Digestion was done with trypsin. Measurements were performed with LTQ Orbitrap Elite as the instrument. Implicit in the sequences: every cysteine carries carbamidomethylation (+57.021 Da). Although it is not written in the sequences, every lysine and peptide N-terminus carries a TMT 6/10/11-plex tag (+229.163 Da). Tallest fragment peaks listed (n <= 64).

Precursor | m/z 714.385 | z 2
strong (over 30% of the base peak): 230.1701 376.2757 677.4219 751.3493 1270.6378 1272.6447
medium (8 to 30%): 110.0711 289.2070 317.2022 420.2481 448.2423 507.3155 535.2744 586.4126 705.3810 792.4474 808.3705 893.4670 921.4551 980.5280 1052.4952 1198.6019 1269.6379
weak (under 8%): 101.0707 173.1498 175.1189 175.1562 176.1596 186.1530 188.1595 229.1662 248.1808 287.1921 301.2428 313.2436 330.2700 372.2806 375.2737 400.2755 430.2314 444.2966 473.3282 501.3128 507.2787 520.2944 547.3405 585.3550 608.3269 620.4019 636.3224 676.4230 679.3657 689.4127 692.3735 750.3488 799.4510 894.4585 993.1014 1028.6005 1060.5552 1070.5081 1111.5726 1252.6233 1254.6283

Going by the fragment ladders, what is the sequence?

Precursor neutral mass is 1426.755 Da (m/z 714.385, charge state 2+).

We read the y series from the C-terminus, starting from water plus a proton (19.018):
y1 376.2757: +357.2579 = K(+229.16)
y2 507.3155: +131.0398 = M
y3 620.4019: +113.0864 = L/I
y4 677.4219: +57.0200 = G
y5 792.4474: +115.0255 = D
y7 980.5280: +188.0806 = a mass that would fit G + M, or S + T
y8 1111.5726: +131.0446 = M
Remainder from the last y ion to MH+: 316.19 = S with the terminal +229.16

With a proton (1.007) as the starting point, the b ladder from the N-terminus reads:
b1 317.2022: +316.1949 = S with the terminal +229.16
b2 448.2423: +131.0401 = M
b3 535.2744: +87.0321 = S
b4 636.3224: +101.0480 = T
b5 751.3493: +115.0269 = D
b6 808.3705: +57.0212 = G
b7 921.4551: +113.0846 = L/I
b8 1052.4952: +131.0401 = M
Delta (MH+ - H2O - last b): 357.26 = K(+229.16)

The peptide comes out as SMSTDGLMK, calculated mass 1426.757 Da. The ladders do not distinguish L from I.

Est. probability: 99%
Assigned peaks: 376.2757: y1 +K, 507.3155: y2 +M, 620.4019: y3 +L, 677.4219: y4 +G, 792.4474: y5 +D, 980.5280: y7 +ST, 1111.5726: y8 +M, 317.2022: b1 +S, 448.2423: b2 +M, 535.2744: b3 +S, 636.3224: b4 +T, 751.3493: b5 +D, 808.3705: b6 +G, 921.4551: b7 +L, 1052.4952: b8 +M, 430.2314: b2-H2O, 289.2070: a1, 420.2481: a2, 507.2787: a3, 608.3269: a4, 705.3810: p-H2O(2+), 230.1701: cleaved tag